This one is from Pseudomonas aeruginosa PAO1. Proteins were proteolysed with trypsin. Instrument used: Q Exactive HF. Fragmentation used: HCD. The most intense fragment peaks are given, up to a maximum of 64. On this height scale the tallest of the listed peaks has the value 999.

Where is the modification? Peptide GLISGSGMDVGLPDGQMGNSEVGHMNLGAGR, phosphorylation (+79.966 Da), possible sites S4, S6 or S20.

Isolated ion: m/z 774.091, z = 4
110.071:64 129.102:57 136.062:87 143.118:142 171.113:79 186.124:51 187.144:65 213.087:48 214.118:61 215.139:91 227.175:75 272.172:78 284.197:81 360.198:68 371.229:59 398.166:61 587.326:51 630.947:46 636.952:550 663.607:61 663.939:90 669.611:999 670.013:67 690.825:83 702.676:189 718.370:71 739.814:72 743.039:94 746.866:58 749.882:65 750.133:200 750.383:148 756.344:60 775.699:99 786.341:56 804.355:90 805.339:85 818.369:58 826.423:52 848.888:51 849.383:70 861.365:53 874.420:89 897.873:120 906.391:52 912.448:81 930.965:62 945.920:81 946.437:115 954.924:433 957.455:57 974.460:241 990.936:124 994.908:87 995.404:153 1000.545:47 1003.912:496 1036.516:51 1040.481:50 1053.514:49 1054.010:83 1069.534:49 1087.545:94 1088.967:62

The ion evidence from y19+++ at 669.611, b11 at 974.460 and y19++ at 1003.912 matches a modified S20 and not a modification on S6. The signal assigned to y19+++ at 669.611, b11 at 974.460 and y19++ at 1003.912 is compatible with S20 and not with S4. The modification resides on S20; written in full, GLISGSGMDVGLPDGQMGNS(+79.97)EVGHMNLGAGR.

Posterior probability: 0.99
Fragment ions: 110.071 imm H, 143.118 a2, 171.113 b2, 213.087 int(PD), 227.175 int(LI), 284.197 b3, 360.198 y4, 371.229 b4, 398.166 int(PDGQ), 587.326 y6, 669.611 y19+++, 690.825 y14-H3PO4++, 718.370 y7, 739.814 y14++, 756.344 y15-H3PO4++, 805.339 y15++, 818.369 b9, 848.888 y17-H3PO4++, 849.383 y17-H3PO4++ isotope, 897.873 y17++, 906.391 y18-H3PO4++, 912.448 y9, 954.924 y19-H3PO4++, 974.460 b11, 994.908 y19-H2O++, 995.404 y19-NH3++, 1003.912 y19++, 1069.534 b12-H2O, 1087.545 b12, 1088.967 y21++